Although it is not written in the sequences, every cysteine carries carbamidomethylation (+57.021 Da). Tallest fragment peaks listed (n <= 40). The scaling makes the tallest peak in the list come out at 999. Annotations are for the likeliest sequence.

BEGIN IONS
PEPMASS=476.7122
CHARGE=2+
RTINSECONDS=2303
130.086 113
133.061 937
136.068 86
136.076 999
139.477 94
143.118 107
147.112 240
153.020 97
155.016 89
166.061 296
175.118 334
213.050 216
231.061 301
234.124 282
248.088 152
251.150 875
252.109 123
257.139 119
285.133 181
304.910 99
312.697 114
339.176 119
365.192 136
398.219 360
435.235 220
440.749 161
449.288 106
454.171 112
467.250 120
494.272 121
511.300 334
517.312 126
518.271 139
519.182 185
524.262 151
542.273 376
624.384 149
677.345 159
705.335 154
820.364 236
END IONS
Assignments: 133.061 [y1], 136.076 [imm(Y)], 231.061 [y2-NH3], 234.124 [b4-H2O²⁺], 248.088 [y2], 251.150 [b2], 257.139 [HF-CO internal], 285.133 [HF internal], 398.219 [b3], 524.262 [b5-H2O], 542.273 [b5], 677.345 [a6], 705.335 [b6], 820.364 [b7]
Sequence: IHFSGYDN (98%)
Modifications: none
Error: +1.3 ppm
Cleavages seen: 5 of 7
Taxon: Mus musculus
Precursor neutral mass: 951.410 Da
Termini: one end was not made by the enzyme
Stretches of unproven order: I1-H2, S4-G5

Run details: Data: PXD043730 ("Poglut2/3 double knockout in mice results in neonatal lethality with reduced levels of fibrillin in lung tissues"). The sample material stems from Mus musculus. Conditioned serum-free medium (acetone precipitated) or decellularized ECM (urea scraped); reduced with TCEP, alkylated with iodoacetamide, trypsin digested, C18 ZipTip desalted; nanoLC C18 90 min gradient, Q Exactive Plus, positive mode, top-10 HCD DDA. Digestion was done with trypsin. Precursor fragmentation: HCD.